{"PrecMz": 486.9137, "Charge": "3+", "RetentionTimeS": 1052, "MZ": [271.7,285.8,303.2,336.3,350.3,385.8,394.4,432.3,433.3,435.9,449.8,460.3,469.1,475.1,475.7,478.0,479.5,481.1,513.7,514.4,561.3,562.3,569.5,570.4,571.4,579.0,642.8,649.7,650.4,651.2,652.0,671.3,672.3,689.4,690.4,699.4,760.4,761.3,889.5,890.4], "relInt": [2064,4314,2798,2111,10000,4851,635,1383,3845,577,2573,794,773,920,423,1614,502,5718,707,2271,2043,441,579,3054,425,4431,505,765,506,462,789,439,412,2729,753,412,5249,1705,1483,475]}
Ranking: {"(tmtpro)-QHEAQEEQR": "almost certain"}
Theoretical neutral mass: 1457.7184 Da; Precursor mass error: +0.6 ppm; Intensity explained: 81%; Organism: Drosophila melanogaster; Stretches of unproven order: none
Fragment annotation: y2 (303.2) | y3 (432.3) | y4 (561.3) | y5 (689.4) | y6 (760.4) | y7 (889.5) | y8++ (513.7) | b1 (433.3) | b2 (570.4) | b2++ (285.8) | b3 (699.4) | b3++ (350.3) | b4++ (385.8) | b5++ (449.8) | b7++ (579.0) | b8++ (642.8) | y5-H2O++ (336.3) | precursor-H2O+++ (481.1) | y4 M+1 (562.3) | b2 M+1 (571.4) | y5 M+1 (690.4) | y6 M+1 (761.3) | y7 M+1 (890.4)

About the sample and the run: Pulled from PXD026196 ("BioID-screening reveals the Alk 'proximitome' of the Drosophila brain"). The origin of the sample is Drosophila melanogaster. Experimental condition: material: larval brain; extract: streptavidin pull-down of biotinylated proteins. Peptides were produced with trypsin as the protease. How were the spectra acquired? On Orbitrap Fusion Lumos, using CID. The fragment scans are low resolution (about ±0.5 m/z).